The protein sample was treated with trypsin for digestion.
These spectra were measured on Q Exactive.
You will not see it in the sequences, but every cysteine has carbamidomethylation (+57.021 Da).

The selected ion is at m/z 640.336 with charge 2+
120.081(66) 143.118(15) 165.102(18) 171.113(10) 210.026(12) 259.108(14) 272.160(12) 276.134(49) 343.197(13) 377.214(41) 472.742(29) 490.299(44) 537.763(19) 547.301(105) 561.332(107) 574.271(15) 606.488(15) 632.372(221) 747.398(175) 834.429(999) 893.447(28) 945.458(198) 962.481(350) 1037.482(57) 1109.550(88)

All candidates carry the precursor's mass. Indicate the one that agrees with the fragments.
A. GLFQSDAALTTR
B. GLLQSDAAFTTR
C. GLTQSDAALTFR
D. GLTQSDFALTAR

(A)
Totals of matched b and y ions: 9 for A, 3 for B, 3 for C and 3 for D.

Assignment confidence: very high
Ion assignments: y3 = 377.214 | y4 = 490.299 | y5 = 561.332 | y6 = 632.372 | y7 = 747.398 | y8 = 834.429 | y9 = 962.481 | y10 = 1109.550 | b2 = 171.113 | y9-NH3 = 945.458 | y9-H2O++ = 472.742 | a2 = 143.118 | int FQ = 276.134 | imm(F) = 120.081